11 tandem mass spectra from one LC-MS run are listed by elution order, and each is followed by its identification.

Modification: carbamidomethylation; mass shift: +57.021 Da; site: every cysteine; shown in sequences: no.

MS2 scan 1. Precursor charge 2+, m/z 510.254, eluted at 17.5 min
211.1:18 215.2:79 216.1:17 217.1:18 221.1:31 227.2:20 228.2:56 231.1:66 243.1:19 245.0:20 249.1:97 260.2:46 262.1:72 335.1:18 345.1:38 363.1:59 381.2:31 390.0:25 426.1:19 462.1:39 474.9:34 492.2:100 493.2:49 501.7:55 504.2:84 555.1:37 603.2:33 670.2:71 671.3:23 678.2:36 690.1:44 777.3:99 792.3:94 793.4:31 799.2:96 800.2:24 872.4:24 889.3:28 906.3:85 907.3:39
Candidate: INNSESDLK, 99%
Modified residues: none
Share of listed intensity explained: 26%
Bond coverage: 5 of 8
Protein match: Penicillin-binding protein H (pbpH, Q796K8)
Neutral mass: 1018.493 Da
Order not shown by the fragments: S4-E5, S6-D7, L8-K9
Fragment assignments: b_2-NH3 (211.1); b_2 (228.2); y_2-NH3 (243.1); y_2 (260.2); y_4 (462.1); y_6 (678.2); y_7 (792.3); y_7 M+1 (793.4); y_8-NH3 (889.3); y_8 (906.3); y_8 M+1 (907.3)

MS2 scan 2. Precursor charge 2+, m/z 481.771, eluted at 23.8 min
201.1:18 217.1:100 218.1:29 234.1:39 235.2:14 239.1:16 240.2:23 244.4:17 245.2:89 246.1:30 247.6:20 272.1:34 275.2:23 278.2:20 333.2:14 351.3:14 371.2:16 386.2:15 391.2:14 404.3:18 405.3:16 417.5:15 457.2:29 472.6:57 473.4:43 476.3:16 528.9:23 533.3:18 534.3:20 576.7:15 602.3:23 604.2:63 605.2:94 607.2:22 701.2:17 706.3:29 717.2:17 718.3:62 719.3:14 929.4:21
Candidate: QKVTDLMK, 99%
Modified residues: none
Share of listed intensity explained: 18%
Bond coverage: 5 of 7
Protein match: Pyruvate dehydrogenase E1 component subunit alpha (pdhA, P21881)
Neutral mass: 961.527 Da
Order not shown by the fragments: Q1-K2, M7-K8
Fragment assignments: b_2-H2O (239.1); b_2-NH3 (240.2); y_2 (278.2); y_3 (391.2); b_4 (457.2); prec-H2O^2 (472.6); y_5 (607.2); y_6 (706.3)

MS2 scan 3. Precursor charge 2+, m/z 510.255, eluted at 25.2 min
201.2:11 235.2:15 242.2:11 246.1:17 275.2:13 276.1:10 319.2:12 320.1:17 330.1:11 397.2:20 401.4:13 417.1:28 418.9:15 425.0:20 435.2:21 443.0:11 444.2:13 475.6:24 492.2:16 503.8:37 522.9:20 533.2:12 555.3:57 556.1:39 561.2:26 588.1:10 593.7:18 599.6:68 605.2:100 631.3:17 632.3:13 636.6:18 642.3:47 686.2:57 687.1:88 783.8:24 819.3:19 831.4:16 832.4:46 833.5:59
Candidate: EIDTGSELR, 90%
Modified residues: none
Share of listed intensity explained: 6%
Bond coverage: 2 of 8
Protein match: Serine protease Do-like HtrA (htrA, O34358)
Neutral mass: 1018.495 Da
Order not shown by the fragments: E1-T4, G5-S6, E7-R9
Fragment assignments: a_3 (330.1); y_3 (417.1); y_5 (561.2)

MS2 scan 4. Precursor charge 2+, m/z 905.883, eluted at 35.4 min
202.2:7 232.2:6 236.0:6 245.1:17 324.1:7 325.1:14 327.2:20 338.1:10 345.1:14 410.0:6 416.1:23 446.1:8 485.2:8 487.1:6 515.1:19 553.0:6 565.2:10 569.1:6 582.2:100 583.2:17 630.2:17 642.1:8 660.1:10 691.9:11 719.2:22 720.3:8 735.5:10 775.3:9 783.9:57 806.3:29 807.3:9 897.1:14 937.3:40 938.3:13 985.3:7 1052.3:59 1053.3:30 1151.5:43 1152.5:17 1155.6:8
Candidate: EDPSCAVDMSHPFYR, 99%
Modified residues: only the fixed ones
Share of listed intensity explained: 75%
Bond coverage: 11 of 14
Protein match: Putative formate dehydrogenase YrhE (yrhE, Q795Y4)
Neutral mass: 1809.751 Da
Order not shown by the fragments: E1-D2, C5-A6, Y14-R15
Fragment assignments: b_2 (245.1); b_3-H2O (324.1); y_2 (338.1); y_3 (485.2); y_4-NH3 (565.2); y_4 (582.2); y_4 M+1 (583.2); b_6-H2O (642.1); b_6 (660.1); y_11^2 (691.9); y_5 (719.2); y_5 M+1 (720.3); y_12^2 (735.5); y_13^2 (783.9); y_6 (806.3); y_6 M+1 (807.3); prec-H2O^2 (897.1); y_7 (937.3); y_7 M+1 (938.3); y_8 (1052.3); y_8 M+1 (1053.3); y_9 (1151.5); y_9 M+1 (1152.5)

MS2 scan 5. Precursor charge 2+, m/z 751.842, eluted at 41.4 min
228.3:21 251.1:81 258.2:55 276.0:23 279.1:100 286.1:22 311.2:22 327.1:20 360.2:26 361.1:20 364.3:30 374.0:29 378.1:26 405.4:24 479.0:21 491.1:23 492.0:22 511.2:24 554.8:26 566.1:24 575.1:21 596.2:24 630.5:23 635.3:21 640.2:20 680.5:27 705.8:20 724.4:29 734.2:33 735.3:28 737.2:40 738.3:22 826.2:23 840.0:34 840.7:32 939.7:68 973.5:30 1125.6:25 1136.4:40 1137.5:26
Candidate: DYVWVCGGGFQSK, 99%
Modified residues: only the fixed ones
Share of listed intensity explained: 33%
Bond coverage: 5 of 12
Protein match: Putative sugar kinase YoaC (yoaC, O34861)
Neutral mass: 1501.669 Da
Order not shown by the fragments: D1-Y2, G7-K13
Fragment assignments: a_2 (251.1); b_2 (279.1); b_3-H2O (360.2); b_3 (378.1); a_5 (635.3); y_7 (680.5); y_8 (840.7); y_9 (939.7); y_10 (1125.6)

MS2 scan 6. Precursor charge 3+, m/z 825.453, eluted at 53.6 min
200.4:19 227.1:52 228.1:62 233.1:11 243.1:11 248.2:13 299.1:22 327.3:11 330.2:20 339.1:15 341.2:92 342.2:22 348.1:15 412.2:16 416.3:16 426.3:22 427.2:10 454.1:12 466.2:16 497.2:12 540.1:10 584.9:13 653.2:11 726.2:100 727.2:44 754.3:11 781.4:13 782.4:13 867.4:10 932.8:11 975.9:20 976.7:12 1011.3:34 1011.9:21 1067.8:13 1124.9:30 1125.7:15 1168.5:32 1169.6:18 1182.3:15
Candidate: ILNIASEAGVKPLPTMIPYSMTK, 90%
Modified residues: none
Share of listed intensity explained: 57%
Bond coverage: 10 of 22
Protein match: Uncharacterized oxidoreductase YvrD (yvrD, O34782)
Neutral mass: 2473.337 Da
Order not shown by the fragments: S6-E7, A8-V10, K11-L13, P14-I17, P18-Y19, S20-M21, T22-K23
Fragment assignments: b_2 (227.1); y_2 (248.2); b_3 (341.2); a_4 (426.3); y_4 (466.2); y_10^2 (584.9); y_6 (726.2); y_6 M+1 (727.2); y_13^2 (754.3); y_16^2 (867.4); y_18^2 (975.9); y_19^2 (1011.3); y_20^2 (1067.8); y_21^2 (1124.9); y_10 (1168.5); y_10 M+1 (1169.6)

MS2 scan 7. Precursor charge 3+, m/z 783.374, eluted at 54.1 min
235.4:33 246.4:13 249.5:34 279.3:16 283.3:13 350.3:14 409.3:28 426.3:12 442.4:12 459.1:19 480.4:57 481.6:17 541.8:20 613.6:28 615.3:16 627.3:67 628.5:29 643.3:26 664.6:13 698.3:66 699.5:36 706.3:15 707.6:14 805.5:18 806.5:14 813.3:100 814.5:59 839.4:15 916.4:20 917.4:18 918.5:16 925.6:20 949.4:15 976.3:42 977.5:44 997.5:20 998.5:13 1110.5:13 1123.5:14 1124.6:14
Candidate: YLDNHPVTGIDFYDAFAYAR, 99%
Modified residues: none
Share of listed intensity explained: 60%
Bond coverage: 11 of 19
Protein match: Uncharacterized protein YfmG (yfmG, O34722)
Neutral mass: 2347.100 Da
Order not shown by the fragments: Y1-H5, P6-V7, T8-G9, Y18-R20
Fragment assignments: y_3 (409.3); y_4 (480.4); b_11^2 (613.6); a_5 or y_16^3 (615.3); y_5 (627.3); y_5 M+1 (628.5); b_5 (643.3); y_6 (698.3); y_6 M+1 (699.5); y_7 (813.3); y_7 M+1 (814.5); b_7 (839.4); y_8 (976.3); b_9 (997.5); b_9 M+1 (998.5); b_10 (1110.5); y_9 (1123.5)

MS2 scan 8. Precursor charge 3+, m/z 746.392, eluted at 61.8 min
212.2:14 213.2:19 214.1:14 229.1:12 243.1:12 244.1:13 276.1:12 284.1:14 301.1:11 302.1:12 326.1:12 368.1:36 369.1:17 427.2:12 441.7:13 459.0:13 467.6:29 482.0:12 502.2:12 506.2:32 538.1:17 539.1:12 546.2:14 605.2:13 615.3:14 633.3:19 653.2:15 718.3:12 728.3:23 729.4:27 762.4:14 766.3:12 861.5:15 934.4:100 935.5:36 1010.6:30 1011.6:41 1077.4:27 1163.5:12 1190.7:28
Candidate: YRSQNIVTDLLPALDSFER, 99%
Modified residues: none
Share of listed intensity explained: 39%
Bond coverage: 9 of 18
Protein match: Protein GrpE (grpE, P15874)
Neutral mass: 2236.154 Da
Order not shown by the fragments: Y1-I6, P12-A13, S16-R19
Fragment assignments: b_2-H2O (302.1); b_8^2 (482.0); y_4 (538.1); y_5 (653.2); y_13-H2O^2 (729.4); b_6 (762.4); y_6 (766.3); b_7 (861.5); y_8 (934.4); y_8 M+1 (935.5); b_9 (1077.4); b_10 (1190.7)

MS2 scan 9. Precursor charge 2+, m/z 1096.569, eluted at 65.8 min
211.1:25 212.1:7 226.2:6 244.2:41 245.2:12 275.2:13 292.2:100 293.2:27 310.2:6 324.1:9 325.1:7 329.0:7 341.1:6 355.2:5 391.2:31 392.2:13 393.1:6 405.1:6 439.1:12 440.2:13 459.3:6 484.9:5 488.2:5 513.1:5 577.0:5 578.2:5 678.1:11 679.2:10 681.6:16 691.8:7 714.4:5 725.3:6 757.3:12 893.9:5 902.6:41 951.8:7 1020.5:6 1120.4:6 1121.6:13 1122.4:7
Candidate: YQVPLIDGWTNNITWFPK, 90%
Modified residues: none
Share of listed intensity explained: 38%
Bond coverage: 4 of 17
Protein match: SPbeta prophage-derived uncharacterized protein YopA (yopA, O31937)
Neutral mass: 2191.123 Da
Order not shown by the fragments: Y1-Q2, V3-P4, D7-F16, P17-K18
Fragment assignments: y_2-H2O (226.2); y_2 (244.2); b_2-NH3 (275.2); b_2 (292.2); y_3 or b_3 (391.2); b_4 (488.2); b_6 (714.4)

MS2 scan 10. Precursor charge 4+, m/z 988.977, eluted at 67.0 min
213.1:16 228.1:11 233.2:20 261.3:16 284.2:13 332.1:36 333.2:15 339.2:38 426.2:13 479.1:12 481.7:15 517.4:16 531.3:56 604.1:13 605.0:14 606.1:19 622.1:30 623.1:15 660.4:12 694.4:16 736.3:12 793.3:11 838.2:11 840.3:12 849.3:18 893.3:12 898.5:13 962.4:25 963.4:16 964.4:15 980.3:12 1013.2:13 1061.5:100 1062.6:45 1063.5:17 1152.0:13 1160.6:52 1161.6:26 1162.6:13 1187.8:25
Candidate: TTGQHPGGIIVVPDYMDIYDFSPIQFPADATGSEWK, 90%
Modified residues: none
Share of listed intensity explained: 43%
Bond coverage: 6 of 35
Protein match: DNA polymerase III PolC-type (polC, P13267)
Neutral mass: 3951.879 Da
Order not shown by the fragments: T1-P6, V11-A28, D29-T31, G32-K36
Fragment assignments: b_10^2 (481.7); b_11^2 or y_10^2 (531.3); y_5 (606.1); b_6 (622.1); b_6 M+1 (623.1); b_8 (736.3); b_9 (849.3); y_8 (893.3); b_10 (962.4); b_10 M+1 (963.4); y_10 or b_11 (1061.5); b_12 or b_21^2 (1160.6)

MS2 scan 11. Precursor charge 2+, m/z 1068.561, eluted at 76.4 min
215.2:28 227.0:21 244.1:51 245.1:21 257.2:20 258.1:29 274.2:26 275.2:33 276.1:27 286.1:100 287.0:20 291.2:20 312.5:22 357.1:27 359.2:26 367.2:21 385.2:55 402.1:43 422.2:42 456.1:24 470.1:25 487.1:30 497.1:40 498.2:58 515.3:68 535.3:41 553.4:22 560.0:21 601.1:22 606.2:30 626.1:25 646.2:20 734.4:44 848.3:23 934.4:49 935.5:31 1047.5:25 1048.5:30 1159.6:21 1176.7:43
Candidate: SADQLMSDIQLSLQALFQK, 99%
Modified residues: none
Share of listed intensity explained: 53%
Bond coverage: 12 of 18
Protein match: HTH-type transcriptional repressor MdtR (mdtR, O32181)
Neutral mass: 2135.107 Da
Order not shown by the fragments: S1-D3, S7-D8, I9-Q10, S12-L13, Q18-K19
Fragment assignments: y_2-H2O (257.2); y_2-NH3 (258.1); b_3 (274.2); y_2 (275.2); b_4-NH3 (385.2); b_4 (402.1); y_3 (422.2); a_5 (487.1); b_5-H2O (497.1); b_5-NH3 (498.2); b_5 (515.3); y_4 (535.3); y_5 (606.2); b_6 (646.2); y_6 (734.4); b_8 (848.3); y_8 (934.4); y_8 M+1 (935.5); y_9 (1047.5)

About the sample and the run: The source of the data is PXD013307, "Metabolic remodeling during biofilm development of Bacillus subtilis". Biological source: Bacillus subtilis subsp. subtilis NCIB 3610 = ATCC 6051 = DSM 10. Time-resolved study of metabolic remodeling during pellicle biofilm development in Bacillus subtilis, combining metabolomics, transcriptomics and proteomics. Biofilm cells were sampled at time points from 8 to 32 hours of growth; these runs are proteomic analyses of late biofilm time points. Conditions of this sample: strain: NCIB 3610; material: pellicle biofilm cells; time: 32 h. Cleavage enzyme: trypsin. Spectra were acquired by HCD fragmentation. Fragment m/z values are accurate only to about 0.5.